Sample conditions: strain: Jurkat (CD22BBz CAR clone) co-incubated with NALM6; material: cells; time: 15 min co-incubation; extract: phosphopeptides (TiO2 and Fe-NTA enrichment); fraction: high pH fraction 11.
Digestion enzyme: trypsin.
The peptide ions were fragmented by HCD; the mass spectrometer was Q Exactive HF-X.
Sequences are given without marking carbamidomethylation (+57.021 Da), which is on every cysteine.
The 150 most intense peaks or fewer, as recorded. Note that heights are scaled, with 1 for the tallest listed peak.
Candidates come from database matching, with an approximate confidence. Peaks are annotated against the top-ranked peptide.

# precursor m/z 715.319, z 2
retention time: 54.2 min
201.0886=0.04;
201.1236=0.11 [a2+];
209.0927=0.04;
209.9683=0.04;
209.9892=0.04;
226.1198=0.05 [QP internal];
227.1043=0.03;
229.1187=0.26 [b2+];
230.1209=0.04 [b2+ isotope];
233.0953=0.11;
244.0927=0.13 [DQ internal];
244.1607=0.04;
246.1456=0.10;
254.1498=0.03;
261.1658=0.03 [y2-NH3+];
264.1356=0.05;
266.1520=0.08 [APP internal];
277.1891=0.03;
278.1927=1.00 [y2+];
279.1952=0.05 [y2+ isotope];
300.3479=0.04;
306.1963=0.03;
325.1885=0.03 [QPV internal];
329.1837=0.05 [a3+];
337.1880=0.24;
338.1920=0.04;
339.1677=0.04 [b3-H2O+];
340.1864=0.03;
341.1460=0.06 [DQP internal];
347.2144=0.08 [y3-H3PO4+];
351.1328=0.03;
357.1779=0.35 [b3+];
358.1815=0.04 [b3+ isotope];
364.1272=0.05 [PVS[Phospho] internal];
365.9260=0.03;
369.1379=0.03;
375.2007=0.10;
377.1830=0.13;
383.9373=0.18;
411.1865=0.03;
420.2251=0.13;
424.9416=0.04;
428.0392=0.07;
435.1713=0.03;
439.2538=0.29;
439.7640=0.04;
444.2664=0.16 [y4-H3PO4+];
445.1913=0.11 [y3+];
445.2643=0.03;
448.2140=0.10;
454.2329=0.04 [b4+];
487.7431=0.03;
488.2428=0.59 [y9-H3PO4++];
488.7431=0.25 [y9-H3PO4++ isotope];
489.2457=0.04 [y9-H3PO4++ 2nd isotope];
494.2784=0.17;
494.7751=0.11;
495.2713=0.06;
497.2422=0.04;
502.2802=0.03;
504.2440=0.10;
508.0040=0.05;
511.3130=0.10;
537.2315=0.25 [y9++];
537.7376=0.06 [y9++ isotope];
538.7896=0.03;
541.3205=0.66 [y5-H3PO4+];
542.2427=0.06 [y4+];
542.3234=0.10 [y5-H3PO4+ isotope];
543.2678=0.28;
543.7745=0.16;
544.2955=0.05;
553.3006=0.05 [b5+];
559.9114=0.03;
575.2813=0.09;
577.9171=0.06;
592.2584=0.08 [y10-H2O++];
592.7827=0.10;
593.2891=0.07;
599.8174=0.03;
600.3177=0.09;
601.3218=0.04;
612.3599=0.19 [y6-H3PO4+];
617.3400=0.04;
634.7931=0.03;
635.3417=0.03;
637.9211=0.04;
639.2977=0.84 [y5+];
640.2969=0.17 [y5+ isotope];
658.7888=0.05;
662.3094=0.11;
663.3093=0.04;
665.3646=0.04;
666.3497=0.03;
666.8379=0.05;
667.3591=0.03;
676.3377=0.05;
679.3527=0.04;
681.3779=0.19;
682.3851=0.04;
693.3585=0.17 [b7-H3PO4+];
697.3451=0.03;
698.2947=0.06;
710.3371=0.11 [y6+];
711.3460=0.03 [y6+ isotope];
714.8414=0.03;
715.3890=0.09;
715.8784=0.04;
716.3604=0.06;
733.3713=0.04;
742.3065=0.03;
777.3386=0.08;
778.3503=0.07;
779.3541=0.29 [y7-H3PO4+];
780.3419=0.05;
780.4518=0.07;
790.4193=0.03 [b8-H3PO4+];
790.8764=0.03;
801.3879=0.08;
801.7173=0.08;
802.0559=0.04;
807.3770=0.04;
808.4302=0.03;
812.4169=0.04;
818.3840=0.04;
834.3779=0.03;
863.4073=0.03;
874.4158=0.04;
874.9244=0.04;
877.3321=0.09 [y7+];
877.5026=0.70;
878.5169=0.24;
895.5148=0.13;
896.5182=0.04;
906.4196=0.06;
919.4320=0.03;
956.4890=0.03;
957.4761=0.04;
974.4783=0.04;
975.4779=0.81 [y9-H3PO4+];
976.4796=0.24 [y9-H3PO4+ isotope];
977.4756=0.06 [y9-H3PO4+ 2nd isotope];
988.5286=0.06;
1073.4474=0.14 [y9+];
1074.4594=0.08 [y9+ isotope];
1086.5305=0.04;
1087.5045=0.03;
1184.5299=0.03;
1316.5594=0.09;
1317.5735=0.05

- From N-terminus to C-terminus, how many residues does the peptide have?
  Residue count: 12.

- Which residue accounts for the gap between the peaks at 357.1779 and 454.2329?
  The gap comes to 97.0550. The residue that fits is proline (P), residue mass 97.0528.

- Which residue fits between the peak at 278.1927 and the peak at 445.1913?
  A gap of 166.9986 fits serine (S) with phosphorylation, residue mass 166.9984.

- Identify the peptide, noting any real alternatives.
  LDQPVS[Phospho]APPS[Phospho]PR[Label:13C(6)] [99%]

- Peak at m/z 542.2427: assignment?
  Assignment for m/z 542.2427: y4+, i.e. the last 4 residues (PSPR), charge 1+.

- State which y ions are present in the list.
  y2, y3, y4, y5, y6, y7 and y9.

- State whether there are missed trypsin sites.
  No missed sites.

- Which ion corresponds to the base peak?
  The peak at m/z 278.1927 is the ion y2+, which here means the last 2 residues (PR), charge 1+.